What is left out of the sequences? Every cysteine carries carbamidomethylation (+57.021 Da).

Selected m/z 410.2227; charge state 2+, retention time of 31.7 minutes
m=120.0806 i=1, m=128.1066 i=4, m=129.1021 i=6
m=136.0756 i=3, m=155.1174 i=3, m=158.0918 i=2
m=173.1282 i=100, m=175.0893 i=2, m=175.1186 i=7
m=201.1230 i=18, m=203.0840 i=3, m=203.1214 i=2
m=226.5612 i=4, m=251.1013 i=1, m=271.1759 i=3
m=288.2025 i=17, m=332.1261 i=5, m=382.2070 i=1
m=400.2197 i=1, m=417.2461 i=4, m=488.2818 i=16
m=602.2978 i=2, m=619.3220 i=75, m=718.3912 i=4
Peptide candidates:
1) TVMAEIR (firm, 99%)
Cleavages seen: 6 of 6
Species: Fervidobacterium pennivorans
Order not fixed by the main ion series: none
Annotation: y1-NH3+ 158.0918, a2+ 173.1282, MA-CO internal 175.0893, y1+ 175.1186, b2+ 201.1230, MA internal 203.0840, y2-NH3+ 271.1759, y2+ 288.2025, MAE internal 332.1261, y3-NH3+ 400.2197, y3+ 417.2461, y4+ 488.2818, y5-NH3+ 602.2978, y5+ 619.3220, y6+ 718.3912

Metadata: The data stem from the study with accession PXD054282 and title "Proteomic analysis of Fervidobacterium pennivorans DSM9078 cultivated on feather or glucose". Origin (species): Fervidobacterium pennivorans DSM 9078. Recorded for this sample: strain: DSM 9078; genome: CP003260. Peptides were generated by digestion with trypsin. Data were collected on Orbitrap Exploris 480.